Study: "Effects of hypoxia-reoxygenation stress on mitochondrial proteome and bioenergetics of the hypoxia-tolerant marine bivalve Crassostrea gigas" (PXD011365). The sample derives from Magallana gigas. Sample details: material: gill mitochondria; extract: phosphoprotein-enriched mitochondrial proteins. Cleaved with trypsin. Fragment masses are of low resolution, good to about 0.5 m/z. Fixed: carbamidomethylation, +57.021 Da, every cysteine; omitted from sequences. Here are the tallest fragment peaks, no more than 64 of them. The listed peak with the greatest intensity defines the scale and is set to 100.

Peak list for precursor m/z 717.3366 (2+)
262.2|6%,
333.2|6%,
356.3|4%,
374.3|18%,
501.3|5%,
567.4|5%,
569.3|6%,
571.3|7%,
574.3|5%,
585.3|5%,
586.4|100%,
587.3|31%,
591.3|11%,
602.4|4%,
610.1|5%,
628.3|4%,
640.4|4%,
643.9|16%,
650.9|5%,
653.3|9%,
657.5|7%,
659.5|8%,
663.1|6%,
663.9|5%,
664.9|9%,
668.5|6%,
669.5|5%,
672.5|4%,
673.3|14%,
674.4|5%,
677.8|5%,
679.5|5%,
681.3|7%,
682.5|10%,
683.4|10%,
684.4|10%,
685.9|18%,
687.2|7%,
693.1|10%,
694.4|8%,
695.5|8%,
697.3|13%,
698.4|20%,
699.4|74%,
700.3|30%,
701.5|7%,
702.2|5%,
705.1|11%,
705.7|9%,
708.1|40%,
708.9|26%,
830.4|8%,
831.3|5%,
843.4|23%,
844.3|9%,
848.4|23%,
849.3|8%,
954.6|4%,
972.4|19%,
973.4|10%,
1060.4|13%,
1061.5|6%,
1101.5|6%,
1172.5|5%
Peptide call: FNAEEKEPDQAR
Conf.: 99%
Chemical formula: C60H92N18O23 | Theoretical neutral mass: 1432.6583 Da | Precursor mass error: +0.3 ppm | Share of listed intensity explained: 52%
Assignments: b2+ (262.2) | b3+ (333.2) | y3-H2O+ (356.3) | y3+ (374.3) | y5-NH3+ (569.3) | b5-NH3+ (574.3) | y5+ (586.4) | y5+ isotope (587.3) | b5+ (591.3) | y11++ (643.9) | y6-H2O+ (697.3) | y6-NH3+ (698.4) | b6-NH3+ (702.2) | p-H2O++ (708.1) | b7-H2O+ (830.4) | y7+ (843.4) | y7+ isotope (844.3) | b7+ (848.4) | b7+ isotope (849.3) | y8-H2O+ (954.6) | y8+ (972.4) | y8+ isotope (973.4) | b9+ (1060.4) | b9+ isotope (1061.5) | y9+ (1101.5) | y10+ (1172.5)